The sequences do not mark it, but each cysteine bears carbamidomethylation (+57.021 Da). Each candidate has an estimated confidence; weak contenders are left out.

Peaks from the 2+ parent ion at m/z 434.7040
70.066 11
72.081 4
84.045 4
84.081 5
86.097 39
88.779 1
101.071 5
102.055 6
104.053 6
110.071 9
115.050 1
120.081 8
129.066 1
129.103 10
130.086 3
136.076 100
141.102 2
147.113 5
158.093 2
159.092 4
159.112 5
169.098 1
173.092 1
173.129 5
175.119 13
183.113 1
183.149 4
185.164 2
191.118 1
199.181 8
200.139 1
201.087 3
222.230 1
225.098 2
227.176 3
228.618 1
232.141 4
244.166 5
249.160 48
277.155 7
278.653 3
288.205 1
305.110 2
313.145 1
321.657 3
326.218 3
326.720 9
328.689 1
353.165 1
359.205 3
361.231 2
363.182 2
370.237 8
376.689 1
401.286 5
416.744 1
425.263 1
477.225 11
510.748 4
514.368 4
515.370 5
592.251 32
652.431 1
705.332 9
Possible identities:
1. YLDNMGR [firm, 99%]
Mods: none; Error: +2.9 ppm; Matched intensity: 60%; Bonds covered: 6 of 6; Species: Psylliodes chrysocephalus
Ions assigned:
70.066 11 ?
72.081 4 ?
84.045 4 ?
84.081 5 ?
86.097 39 imm L/I
88.779 1 ?
101.071 5 ?
102.055 6 ?
104.053 6 imm M
110.071 9 ?
115.050 1 ?
120.081 8 ?
129.066 1 ?
129.103 10 ?
130.086 3 ?
136.076 100 imm Y
141.102 2 ?
147.113 5 ?
158.093 2 y1-NH3
159.092 4 ?
159.112 5 ?
169.098 1 ?
173.092 1 ?
173.129 5 ?
175.119 13 y1
183.113 1 ?
183.149 4 ?
185.164 2 ?
191.118 1 ?
199.181 8 ?
200.139 1 ?
201.087 3 ?
222.230 1 ?
225.098 2 ?
227.176 3 ?
228.618 1 ?
232.141 4 y2
244.166 5 ?
249.160 48 a2
277.155 7 b2
278.653 3 ?
288.205 1 ?
305.110 2 ?
313.145 1 ?
321.657 3 ?
326.218 3 ?
326.720 9 ?
328.689 1 ?
353.165 1 ?
359.205 3 ?
361.231 2 ?
363.182 2 y3
370.237 8 ?
376.689 1 ?
401.286 5 ?
416.744 1 ?
425.263 1 ?
477.225 11 y4
510.748 4 ?
514.368 4 ?
515.370 5 ?
592.251 32 y5
652.431 1 ?
705.332 9 y6

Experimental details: Source species: Psylliodes chrysocephalus. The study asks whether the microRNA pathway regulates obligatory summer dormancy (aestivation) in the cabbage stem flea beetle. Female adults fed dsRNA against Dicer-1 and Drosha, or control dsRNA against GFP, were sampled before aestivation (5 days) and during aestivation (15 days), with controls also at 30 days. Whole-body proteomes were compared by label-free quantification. Conditions of this sample: material: whole body, adult females (pool of 4). Digestion enzyme: trypsin. Peptides were fragmented with HCD and the spectra were recorded on Q Exactive.